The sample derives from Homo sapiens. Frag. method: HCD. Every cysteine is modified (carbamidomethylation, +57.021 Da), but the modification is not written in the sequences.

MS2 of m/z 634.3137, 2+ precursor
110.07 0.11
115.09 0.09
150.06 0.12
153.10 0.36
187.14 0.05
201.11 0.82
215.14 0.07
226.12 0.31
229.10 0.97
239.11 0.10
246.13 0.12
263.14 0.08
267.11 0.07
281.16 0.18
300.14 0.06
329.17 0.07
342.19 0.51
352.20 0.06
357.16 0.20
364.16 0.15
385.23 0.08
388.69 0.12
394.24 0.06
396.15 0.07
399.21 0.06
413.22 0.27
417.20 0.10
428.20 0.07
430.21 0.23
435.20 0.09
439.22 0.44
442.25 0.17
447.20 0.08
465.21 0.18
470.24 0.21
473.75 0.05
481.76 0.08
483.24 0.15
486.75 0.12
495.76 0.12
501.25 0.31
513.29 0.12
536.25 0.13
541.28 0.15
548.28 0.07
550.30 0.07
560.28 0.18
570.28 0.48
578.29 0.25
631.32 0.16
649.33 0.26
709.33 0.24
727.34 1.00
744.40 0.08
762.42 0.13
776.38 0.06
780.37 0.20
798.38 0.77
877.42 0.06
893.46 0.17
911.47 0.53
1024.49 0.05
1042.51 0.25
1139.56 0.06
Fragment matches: 727.34: y6, 229.10: int PM, 201.11: int PM-CO, 798.38: y7, 911.47: y8, 342.19: int PML, 570.28: y10^2, 226.12: b3, 501.25: y4, 413.22: int APML, 578.29: int PEHTL, 1042.51: y9, 709.33: y6-H2O, 470.24: b5, 357.16: b4, 780.37: y7-H2O, 465.21: int PEHT, 893.46: y8-H2O, 442.25: a5, 541.28: b6, 364.16: int PEH, 483.24: y4-H2O, 513.29: a6, 150.06: y1, 110.07: imm. H, 239.11: int HT, 435.20: int APEH, 263.14: y2, 329.17: a4, 215.14: int TL, 267.11: int EH, 1139.56: y10, 300.14: int APM, 352.20: int HTL, 1024.49: y9-H2O, 187.14: int TL-CO
Ranked matches:
  GAPMLAPEHTLM [near certain]
Backbone bonds with an ion: 8 of 11
Protein: Glycerophosphodiester phosphodiesterase domain-containing protein 5 (GDPD5, Q8WTR4)
Protein's organism: Homo sapiens
Observed mass: 1266.613 Da